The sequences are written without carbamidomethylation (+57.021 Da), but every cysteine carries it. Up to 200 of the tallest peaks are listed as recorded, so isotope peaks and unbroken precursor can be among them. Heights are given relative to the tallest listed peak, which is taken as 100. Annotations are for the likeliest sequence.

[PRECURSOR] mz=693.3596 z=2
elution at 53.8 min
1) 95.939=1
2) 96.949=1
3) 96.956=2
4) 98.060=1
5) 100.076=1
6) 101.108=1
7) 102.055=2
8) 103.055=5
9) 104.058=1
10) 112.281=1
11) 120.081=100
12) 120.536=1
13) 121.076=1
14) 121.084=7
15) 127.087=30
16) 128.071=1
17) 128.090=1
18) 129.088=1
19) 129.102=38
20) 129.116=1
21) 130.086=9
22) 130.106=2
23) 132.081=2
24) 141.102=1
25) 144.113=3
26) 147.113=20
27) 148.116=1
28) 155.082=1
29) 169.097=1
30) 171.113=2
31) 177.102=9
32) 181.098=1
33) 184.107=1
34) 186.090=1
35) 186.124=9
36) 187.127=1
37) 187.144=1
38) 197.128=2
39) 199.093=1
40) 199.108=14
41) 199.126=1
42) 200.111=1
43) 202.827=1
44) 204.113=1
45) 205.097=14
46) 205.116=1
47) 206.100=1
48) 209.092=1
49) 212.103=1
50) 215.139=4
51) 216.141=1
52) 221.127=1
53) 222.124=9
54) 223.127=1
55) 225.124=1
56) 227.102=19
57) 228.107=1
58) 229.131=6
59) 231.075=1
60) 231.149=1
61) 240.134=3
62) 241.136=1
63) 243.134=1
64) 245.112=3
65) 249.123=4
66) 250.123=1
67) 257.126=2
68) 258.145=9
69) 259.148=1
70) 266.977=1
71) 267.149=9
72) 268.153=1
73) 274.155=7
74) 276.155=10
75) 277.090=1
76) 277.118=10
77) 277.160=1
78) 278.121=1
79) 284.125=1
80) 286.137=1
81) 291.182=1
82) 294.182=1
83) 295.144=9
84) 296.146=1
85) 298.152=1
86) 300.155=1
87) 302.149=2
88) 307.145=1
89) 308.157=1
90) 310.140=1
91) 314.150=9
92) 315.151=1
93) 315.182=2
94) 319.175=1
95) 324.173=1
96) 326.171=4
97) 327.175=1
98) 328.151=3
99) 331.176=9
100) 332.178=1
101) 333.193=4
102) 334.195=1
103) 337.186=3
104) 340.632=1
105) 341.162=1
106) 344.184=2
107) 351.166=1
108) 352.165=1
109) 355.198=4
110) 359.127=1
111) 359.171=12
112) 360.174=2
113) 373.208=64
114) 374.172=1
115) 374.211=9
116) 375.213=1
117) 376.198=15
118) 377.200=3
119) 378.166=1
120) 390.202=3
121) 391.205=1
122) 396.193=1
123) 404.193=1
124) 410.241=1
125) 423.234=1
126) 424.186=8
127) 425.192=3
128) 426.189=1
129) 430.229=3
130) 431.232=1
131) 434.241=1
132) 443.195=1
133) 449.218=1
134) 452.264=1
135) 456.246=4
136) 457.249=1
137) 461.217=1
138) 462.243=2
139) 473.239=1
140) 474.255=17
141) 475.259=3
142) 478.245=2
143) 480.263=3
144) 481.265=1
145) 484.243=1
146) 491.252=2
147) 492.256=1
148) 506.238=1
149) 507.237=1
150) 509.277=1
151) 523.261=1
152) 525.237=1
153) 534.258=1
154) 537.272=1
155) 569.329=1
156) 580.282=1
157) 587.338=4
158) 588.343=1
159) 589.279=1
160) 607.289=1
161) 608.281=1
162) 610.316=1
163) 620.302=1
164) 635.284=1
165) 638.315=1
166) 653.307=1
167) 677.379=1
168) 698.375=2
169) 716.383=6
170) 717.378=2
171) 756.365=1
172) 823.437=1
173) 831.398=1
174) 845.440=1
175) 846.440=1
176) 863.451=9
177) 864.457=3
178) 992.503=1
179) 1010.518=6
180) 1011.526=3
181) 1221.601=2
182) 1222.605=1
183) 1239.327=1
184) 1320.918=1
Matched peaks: 147.11: y1 +K | 276.16: y2 +E | 373.21: y3 +P | 474.26: y4 +T | 587.34: y5 +I | 716.38: y6 +E | 863.45: y7 +F | 1010.52: y8 +F | 205.10: b2 +FG | 376.20: b3 +K[Carbamyl] | 523.26: b4 +F | 620.30: b10²⁺ | 129.10: y1-H2O | 130.09: y1-NH3 | 258.15: y2-H2O | 355.20: y3-H2O | 456.25: y4-H2O | 569.33: y5-H2O | 698.38: y6-H2O | 845.44: y7-H2O | 992.50: y8-H2O | 359.17: b3-NH3 | 506.24: b4-NH3 | 653.31: b5-NH3 | 1221.60: b10-H2O | 177.10: a2 | 171.11: int TP-CO | 181.10: int TP-H2O | 187.14: int IT-CO | 197.13: int IT-H2O | 199.11: int TP | 209.09: int PE-H2O | 215.14: int IT | 225.12: int EI-H2O | 227.10: int PE | 229.13: int GK[Carbamyl] | 243.13: int EI | 249.12: int FE-CO | 267.15: int FF-CO | 277.12: int FE | 291.18: int K[Carbamyl]F-CO | 295.14: int FF | 310.14: int TPE-H2O | 319.18: int K[Carbamyl]F | 326.17: int EIT-H2O | 328.15: int TPE | 344.18: int EIT | 390.20: int FEI | 424.19: int FFE | 491.25: int FEIT | 537.27: int FFEI | 101.11: immonium K | 102.06: immonium E | 120.08: immonium F | 121.08: immonium F 13C | 130.11: y1-H2O 13C | 148.12: y1 13C | 200.11: int TP 13C | 206.10: b2 13C | 216.14: int IT 13C | 228.11: int PE 13C | 259.15: y2-H2O 13C | 268.15: int FF-CO 13C | 277.16: y2 13C | 278.12: int FE 13C | 296.15: int FF 13C | 327.18: int EIT-H2O 13C | 360.17: b3-NH3 13C | 374.21: y3 13C | 375.21: y3 13C2 | 377.20: b3 13C | 391.21: int FEI 13C | 425.19: int FFE 13C | 457.25: y4-H2O 13C | 475.26: y4 13C | 492.26: int FEIT 13C | 507.24: b4-NH3 13C | 588.34: y5 13C | 846.44: y7-H2O 13C | 864.46: y7 13C | 1011.53: y8 13C | 1222.61: b10-H2O 13C
First choice: FGK[Carbamyl]FFEITPEK
Reliability: 90%
Could also be: none
Molecular formula: C67H96N14O18
Calculated monoisotopic mass: 1384.7027 Da
Mass error: +1.4 ppm
Cleavages seen: 9 of 10
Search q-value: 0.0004
Observed mass: 1384.705 Da
Order not shown by the fragments: F1-G2

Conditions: Cleaved with trypsin. The technique used to fragment the peptides was HCD.